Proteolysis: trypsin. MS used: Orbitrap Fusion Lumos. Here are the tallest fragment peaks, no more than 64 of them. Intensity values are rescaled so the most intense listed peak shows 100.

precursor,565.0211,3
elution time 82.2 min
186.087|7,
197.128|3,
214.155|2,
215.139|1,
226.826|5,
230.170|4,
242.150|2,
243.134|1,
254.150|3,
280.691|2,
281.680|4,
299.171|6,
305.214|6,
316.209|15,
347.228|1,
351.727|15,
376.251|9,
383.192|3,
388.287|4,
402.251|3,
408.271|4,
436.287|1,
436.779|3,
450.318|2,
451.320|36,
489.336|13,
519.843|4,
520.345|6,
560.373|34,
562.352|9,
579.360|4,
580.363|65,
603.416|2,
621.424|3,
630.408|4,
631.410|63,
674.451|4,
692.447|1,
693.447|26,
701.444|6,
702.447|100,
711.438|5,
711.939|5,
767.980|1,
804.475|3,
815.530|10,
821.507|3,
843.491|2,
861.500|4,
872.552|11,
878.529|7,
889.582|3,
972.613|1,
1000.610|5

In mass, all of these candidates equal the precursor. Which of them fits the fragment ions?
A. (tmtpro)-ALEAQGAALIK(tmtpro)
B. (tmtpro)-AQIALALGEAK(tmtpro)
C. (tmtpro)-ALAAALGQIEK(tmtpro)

C: (tmtpro)-ALAAALGQIEK(tmtpro).

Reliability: confident, 99%
Peak annotations: y1+ 451.320; y2+ 580.363; y3+ 693.447; y3++ 347.228; y4+ 821.507; y5+ 878.529; b1+ 376.251; b2+ 489.336; b3+ 560.373; b4+ 631.410; b5+ 702.447; b6+ 815.530; b7+ 872.552; b8+ 1000.610; y2-H2O+ 562.352; y2-H2O++ 281.680; y4-NH3+ 804.475; y4-H2O++ 402.251; y5-NH3+ 861.500; a4+ 603.416; a5+ 674.451; a8+ 972.613; internal-GQ 186.087; internal-QI-CO 214.155; internal-IE-CO 215.139; internal-QI 242.150; internal-IE 243.134; internal-LGQ 299.171; cleaved tag 305.214